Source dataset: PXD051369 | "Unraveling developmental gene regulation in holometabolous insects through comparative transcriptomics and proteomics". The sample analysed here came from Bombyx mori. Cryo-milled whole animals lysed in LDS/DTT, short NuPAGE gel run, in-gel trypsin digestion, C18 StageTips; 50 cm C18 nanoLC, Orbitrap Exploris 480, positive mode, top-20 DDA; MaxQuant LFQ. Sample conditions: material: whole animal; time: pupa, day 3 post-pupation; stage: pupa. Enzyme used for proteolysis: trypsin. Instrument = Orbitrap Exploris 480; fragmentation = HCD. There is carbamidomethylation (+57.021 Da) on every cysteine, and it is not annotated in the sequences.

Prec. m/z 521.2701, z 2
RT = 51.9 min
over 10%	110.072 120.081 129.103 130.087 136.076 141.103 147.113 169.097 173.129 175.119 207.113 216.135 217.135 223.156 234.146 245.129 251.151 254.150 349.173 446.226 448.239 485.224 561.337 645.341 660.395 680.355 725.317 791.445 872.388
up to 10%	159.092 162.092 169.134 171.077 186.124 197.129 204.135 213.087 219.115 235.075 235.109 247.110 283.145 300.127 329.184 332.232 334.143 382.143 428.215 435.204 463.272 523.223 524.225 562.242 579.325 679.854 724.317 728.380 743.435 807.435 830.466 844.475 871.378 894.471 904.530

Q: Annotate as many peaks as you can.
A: imm(F) 120.08; y1-H2O 129.10; y1-NH3 130.09; y1 147.11; a2 207.11; y2-H2O 216.14; y2 234.15; b2 235.11; internal SM[Oxidation]V 334.14; y3 349.17; b3 382.14; y4 448.24; y6 660.40; y7-CH4SO 743.44; y7 807.44; y8-CH4SO 830.47; y8 894.47

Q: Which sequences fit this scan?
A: FSM[Oxidation]VIVDSK
Match probability: 99%